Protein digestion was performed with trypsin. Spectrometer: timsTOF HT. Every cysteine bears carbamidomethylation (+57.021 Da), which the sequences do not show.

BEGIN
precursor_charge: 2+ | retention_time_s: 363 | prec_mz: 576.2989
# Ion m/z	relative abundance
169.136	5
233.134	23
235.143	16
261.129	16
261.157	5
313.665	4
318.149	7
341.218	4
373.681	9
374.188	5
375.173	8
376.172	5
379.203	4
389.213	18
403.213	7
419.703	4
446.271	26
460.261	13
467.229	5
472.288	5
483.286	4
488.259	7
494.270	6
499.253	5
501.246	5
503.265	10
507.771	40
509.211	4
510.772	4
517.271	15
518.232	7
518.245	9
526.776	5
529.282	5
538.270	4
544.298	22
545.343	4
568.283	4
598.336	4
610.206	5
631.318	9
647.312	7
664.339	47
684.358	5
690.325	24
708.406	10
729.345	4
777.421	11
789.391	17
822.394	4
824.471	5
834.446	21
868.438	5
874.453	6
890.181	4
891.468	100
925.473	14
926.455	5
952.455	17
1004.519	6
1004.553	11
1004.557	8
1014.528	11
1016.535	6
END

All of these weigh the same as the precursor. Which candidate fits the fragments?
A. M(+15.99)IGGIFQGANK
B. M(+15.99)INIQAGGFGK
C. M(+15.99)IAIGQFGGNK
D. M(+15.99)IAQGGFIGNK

(A)
How many b and y ions match? 12 for A, 8 for B, 4 for C and 4 for D.

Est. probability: 99%
Ions assigned:
m/z 261.157: y2
m/z 389.213: y4
m/z 517.271: y5
m/z 664.339: y6
m/z 777.421: y7
m/z 834.446: y8
m/z 891.468: y9
m/z 1004.553: y10
m/z 261.129: b2
m/z 318.149: b3
m/z 375.173: b4
m/z 488.259: b5
m/z 647.312: y6-NH3
m/z 874.453: y9-NH3
m/z 494.270: y10-NH3++
m/z 233.134: a2
m/z 460.261: a5
m/z 544.298: prec-CH4SO++
m/z 341.218: internal IGGI